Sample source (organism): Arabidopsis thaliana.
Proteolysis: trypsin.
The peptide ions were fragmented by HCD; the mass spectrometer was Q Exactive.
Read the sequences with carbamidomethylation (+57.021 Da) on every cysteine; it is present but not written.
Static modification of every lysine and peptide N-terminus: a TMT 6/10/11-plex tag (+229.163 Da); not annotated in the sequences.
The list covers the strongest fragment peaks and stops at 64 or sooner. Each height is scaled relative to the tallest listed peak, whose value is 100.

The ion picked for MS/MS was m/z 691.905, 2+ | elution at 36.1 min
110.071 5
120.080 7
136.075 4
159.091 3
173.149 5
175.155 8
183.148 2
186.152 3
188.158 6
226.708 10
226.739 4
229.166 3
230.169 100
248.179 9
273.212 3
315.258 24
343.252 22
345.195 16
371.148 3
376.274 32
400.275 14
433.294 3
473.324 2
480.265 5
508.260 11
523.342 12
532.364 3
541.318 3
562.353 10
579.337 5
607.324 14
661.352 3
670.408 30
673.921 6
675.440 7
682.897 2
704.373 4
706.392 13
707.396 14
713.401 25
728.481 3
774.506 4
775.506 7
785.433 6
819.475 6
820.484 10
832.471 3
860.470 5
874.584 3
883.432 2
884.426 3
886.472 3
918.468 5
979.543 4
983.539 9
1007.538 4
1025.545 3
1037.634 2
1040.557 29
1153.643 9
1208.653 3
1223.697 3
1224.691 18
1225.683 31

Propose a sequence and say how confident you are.
IGPTDFFK
Confidence: 99%

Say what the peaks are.
imm. F at 120.080, cleaved tag at 230.169, a1 at 315.258, b1 at 343.252, internal-GPTD at 371.148, y1 at 376.274, b2 at 400.275, y2 at 523.342, y3 at 670.408, precursor-H2O++ at 682.897, b5 at 713.401, y4 at 785.433, a6 at 832.471, b6 at 860.470, y5 at 886.472, a7 at 979.543, y6 at 983.539, b7 at 1007.538, y7 at 1040.557
Looks chimeric with: DYVVLWK (2+), giving b2 at 508.260, y2 at 562.353, b3 at 607.324, y3 at 675.440, b4 at 706.392, y4 at 774.506, b5 at 819.475